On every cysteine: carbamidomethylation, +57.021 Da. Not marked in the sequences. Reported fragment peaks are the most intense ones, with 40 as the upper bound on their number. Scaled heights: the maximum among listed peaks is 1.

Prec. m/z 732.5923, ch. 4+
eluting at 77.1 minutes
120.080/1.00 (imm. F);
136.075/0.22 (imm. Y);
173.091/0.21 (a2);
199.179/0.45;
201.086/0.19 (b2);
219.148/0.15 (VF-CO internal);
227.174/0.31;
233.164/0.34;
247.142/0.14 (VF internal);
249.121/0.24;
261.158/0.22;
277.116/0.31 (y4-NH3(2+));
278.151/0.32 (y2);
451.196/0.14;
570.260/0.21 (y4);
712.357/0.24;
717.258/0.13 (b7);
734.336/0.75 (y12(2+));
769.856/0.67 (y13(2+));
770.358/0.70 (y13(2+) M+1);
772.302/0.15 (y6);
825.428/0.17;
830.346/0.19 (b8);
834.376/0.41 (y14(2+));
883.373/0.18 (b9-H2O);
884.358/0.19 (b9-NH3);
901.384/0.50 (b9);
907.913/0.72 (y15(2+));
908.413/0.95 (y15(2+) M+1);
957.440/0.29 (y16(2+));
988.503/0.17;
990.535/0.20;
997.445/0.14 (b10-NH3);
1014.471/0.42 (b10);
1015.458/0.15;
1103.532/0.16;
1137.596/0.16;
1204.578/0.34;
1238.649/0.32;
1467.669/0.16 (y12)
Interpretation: AEDNADTLALVFEAPNQEKVSDYEMK
Match confidence: highly likely, 90%
Modifications: none
Elemental formula: C126H195N31O47S
Mass error: -4.8 ppm
Protein: Proliferating cell nuclear antigen (PCNA, P12004)
Organism: Homo sapiens
Precursor neutral mass: 2926.340 Da

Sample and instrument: The biological source of the sample is Homo sapiens. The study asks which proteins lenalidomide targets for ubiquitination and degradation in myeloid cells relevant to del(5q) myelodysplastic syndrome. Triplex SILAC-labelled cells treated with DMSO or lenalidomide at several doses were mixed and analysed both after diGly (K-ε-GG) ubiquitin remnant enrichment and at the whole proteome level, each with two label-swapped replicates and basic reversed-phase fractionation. The sample: extract: whole proteome; method: triplex SILAC (light/medium/heavy), basic reversed-phase fractionation, Q Exactive; silac mix: light lenalidomide 1 uM, medium lenalidomide 10 uM, heavy DMSO; fraction: 22. Enzymatic digestion was performed using trypsin. Fragmentation was carried out by HCD.